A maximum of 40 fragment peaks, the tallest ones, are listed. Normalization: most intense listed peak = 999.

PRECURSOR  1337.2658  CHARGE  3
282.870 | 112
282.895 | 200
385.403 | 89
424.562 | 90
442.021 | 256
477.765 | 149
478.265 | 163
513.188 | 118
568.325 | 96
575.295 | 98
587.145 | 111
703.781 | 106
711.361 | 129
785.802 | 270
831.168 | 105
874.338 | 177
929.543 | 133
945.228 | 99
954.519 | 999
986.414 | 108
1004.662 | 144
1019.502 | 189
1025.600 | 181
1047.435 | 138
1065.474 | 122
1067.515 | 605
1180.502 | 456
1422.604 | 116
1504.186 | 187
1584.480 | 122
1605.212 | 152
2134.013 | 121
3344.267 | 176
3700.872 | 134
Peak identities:
y9	954.519
y9^2	477.765
y20	2134.013
y20^2	1067.515
y29^2	1504.186
b10-NH3	986.414
y9^2 isotope	478.265
Peptide call: SEAASQEVSNPSDSADSDVPPSPEQENVSDPPSEATKPK
Assignment confidence: weak
Not ruled out: nothing close
Measured neutral mass: 4008.776 Da

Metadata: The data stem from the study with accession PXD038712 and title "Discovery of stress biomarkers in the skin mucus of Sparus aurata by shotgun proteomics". Sample species: Sparus aurata. The sample: material: skin mucus; treatment: repeated net-handling. The digestion used trypsin. The mass spectrometer was Q Exactive.